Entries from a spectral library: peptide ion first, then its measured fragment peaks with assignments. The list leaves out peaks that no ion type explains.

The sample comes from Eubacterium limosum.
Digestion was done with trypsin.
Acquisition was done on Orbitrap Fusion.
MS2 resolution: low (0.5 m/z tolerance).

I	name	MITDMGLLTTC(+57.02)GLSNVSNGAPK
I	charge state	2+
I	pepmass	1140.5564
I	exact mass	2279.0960
peak_mz | int | label
486.2 | 18 | y5
573.3 | 26 | y6
762.3 | 23 | b7
786.4 | 36 | y8
787.4 | 16 | y8 isotope
873.5 | 61 | y9
874.6 | 16 | y9 isotope
875.6 | 32 | b8
958.7 | 14 | b9-H2O
986.7 | 20 | y10
1043.5 | 52 | y11
1044.6 | 12 | y11 isotope
1059.6 | 23 | b10-H2O
1131.8 | 55 | prec-H2O++
1203.6 | 45 | y12
1204.7 | 26 | y12 isotope
1237.8 | 14 | b11
1294.6 | 30 | b12
1304.8 | 66 | y13
1305.7 | 43 | y13 isotope
1405.8 | 100 | y14
1406.8 | 46 | y14 isotope
1494.8 | 13 | b14
1501.8 | 24 | y15-NH3
1519.0 | 76 | y15
1519.9 | 19 | y15 isotope
1689.0 | 28 | y17
1707.8 | 51 | b16
1794.9 | 14 | b17
1908.9 | 15 | b18
Match probability: 99%

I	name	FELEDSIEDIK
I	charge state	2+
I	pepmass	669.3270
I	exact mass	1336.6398
peak_mz | int | label
249.2 | 23 | a2
260.3 | 9 | y2
277.1 | 38 | b2
375.3 | 5 | y3
390.3 | 14 | b3
504.4 | 13 | y4
519.2 | 11 | b4
819.5 | 25 | y7
820.5 | 10 | y7 isotope
948.5 | 35 | y8
949.5 | 17 | y8 isotope
963.5 | 5 | b8
1061.6 | 100 | y9
1062.7 | 52 | y9 isotope
1078.5 | 11 | b9
1191.6 | 16 | b10
Match probability: 99%